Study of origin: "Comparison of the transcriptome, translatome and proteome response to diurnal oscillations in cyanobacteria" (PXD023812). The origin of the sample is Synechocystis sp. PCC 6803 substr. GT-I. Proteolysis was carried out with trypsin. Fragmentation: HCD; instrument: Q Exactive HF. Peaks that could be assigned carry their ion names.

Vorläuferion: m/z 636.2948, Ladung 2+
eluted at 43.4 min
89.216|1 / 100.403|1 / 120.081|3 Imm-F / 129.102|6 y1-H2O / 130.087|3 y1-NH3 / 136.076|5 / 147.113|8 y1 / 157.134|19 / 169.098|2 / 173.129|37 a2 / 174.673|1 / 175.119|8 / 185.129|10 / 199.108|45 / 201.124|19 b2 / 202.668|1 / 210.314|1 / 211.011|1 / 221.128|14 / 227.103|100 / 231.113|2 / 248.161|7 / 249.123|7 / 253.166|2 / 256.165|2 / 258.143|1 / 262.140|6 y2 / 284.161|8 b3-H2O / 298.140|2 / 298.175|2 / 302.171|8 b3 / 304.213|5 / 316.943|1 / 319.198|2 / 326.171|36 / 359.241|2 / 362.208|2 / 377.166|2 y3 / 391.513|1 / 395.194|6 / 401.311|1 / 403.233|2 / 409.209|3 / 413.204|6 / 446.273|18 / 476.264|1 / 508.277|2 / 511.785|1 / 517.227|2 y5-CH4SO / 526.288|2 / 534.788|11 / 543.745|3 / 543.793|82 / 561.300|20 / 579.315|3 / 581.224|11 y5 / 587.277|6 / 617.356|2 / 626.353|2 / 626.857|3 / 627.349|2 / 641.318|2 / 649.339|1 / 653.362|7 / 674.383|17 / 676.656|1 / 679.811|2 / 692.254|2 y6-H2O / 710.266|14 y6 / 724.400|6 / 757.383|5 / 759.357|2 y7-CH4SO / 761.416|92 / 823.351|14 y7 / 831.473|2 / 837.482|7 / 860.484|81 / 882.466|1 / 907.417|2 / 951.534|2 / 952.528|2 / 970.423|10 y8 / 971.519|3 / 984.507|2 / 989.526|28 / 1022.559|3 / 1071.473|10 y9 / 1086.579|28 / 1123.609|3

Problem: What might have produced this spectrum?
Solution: {"SLTFLEGM[Oxidation]N[Deamidated]DK": "99%"}